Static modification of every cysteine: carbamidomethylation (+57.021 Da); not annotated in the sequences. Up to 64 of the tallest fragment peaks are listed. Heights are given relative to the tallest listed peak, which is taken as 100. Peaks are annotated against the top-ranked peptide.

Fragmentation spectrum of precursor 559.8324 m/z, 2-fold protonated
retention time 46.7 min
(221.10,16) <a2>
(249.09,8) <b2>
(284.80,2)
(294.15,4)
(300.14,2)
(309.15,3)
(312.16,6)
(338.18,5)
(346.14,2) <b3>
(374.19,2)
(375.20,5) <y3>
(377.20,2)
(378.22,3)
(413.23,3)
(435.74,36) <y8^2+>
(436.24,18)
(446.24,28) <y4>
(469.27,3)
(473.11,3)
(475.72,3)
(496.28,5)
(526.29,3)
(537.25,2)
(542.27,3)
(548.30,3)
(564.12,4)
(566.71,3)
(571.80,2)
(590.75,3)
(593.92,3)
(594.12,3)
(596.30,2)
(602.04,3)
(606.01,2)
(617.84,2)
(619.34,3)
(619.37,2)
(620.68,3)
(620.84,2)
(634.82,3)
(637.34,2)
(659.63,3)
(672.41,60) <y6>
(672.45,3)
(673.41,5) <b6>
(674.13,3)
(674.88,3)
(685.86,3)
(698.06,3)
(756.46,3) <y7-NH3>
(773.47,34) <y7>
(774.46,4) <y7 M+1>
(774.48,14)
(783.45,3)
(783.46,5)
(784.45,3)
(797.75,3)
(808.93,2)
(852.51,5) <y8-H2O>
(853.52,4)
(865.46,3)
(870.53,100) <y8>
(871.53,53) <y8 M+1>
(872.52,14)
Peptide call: TFPTLLALSR [confident]
Mods: none; Molecular formula: C52H87N13O14; Calculated monoisotopic mass: 1117.6495 Da; Backbone bonds with an ion: 5 of 9; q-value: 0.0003; Measured neutral mass: 1117.650 Da; Stretches of unproven order: T1-F2, L8-R10

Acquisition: Sample organism: Euglena gracilis. The sample: strain: NIES-48; material: cells; treatment: aerobic; medium: nitrogen-free modified Cramer-Myers medium pH 3.5; extract: K-epsilon-GG ubiquitin remnant peptide enrichment; method: timsTOF HT, 60 min gradient, DDA. Proteolysis was carried out with trypsin. Fragments were measured at unit resolution, so match them within 0.5 m/z.